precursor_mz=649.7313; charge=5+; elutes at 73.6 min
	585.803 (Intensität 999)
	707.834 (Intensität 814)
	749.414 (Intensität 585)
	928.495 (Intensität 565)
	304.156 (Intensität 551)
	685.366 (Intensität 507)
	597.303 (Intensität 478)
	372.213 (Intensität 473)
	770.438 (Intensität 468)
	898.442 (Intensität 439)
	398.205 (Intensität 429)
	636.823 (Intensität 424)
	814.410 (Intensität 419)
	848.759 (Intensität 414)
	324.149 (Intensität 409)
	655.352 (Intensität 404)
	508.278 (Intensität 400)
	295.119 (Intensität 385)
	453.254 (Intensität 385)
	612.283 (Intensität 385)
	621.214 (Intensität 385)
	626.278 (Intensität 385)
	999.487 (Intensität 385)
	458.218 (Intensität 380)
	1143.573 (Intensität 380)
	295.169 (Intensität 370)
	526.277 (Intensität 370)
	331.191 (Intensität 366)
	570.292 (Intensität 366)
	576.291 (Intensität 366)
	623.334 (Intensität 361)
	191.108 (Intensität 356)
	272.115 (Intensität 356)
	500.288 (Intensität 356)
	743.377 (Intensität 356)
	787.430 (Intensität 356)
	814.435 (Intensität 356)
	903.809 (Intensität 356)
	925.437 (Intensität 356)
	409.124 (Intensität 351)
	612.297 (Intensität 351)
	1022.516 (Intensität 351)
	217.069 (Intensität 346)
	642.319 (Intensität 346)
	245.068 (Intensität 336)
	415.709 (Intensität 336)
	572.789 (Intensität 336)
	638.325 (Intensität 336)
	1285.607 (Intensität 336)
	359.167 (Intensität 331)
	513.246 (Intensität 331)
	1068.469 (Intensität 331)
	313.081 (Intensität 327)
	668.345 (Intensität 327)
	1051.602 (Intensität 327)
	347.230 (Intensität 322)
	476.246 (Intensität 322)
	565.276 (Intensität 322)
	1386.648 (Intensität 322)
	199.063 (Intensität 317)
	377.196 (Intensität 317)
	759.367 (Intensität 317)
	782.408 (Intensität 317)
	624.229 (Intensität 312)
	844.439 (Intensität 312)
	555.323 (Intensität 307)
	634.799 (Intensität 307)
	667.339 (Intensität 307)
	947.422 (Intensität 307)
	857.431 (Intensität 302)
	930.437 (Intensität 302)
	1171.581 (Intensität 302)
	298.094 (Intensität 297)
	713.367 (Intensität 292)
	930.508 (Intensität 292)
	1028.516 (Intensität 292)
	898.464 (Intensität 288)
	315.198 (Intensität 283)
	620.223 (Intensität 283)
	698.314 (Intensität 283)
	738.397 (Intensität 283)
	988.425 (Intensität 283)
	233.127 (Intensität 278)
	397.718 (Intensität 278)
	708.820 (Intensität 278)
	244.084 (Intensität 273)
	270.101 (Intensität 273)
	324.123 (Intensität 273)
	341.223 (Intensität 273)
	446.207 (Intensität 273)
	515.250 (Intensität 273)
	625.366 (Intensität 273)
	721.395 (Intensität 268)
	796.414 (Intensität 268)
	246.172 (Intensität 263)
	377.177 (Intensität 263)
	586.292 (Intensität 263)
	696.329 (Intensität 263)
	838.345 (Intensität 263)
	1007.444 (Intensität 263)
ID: DEINKRTNAENEFVTIKKDVDGAYM[Oxidation]TKV, 90%
PTMs: oxidation on M25
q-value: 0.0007
Order not fixed by the main ion series: D1-E10, F13-K17, K18-D19, D21-M25, T26-V28
Peak identities: {"347.23": "y3", "586.29": "b10 2+", "634.80": "b11-NH3 2+", "668.35": "b17 3+", "707.83": "b12 2+", "721.40": "y7-CH4SO", "738.40": "b6-H2O", "782.41": "b20 3+", "999.49": "y9", "1028.52": "y18-H2O 2+", "1143.57": "a10", "1171.58": "b10", "1285.61": "b11"}

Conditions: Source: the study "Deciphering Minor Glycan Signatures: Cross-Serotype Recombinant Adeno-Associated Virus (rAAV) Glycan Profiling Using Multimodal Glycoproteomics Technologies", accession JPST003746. Conditions of this sample: organism: adeno-associated virus (recombinant vector); material: purified recombinant AAV vector preparation. The digestion used Asp-N. The spectra were recorded on timsTOF fleX MALDI-2.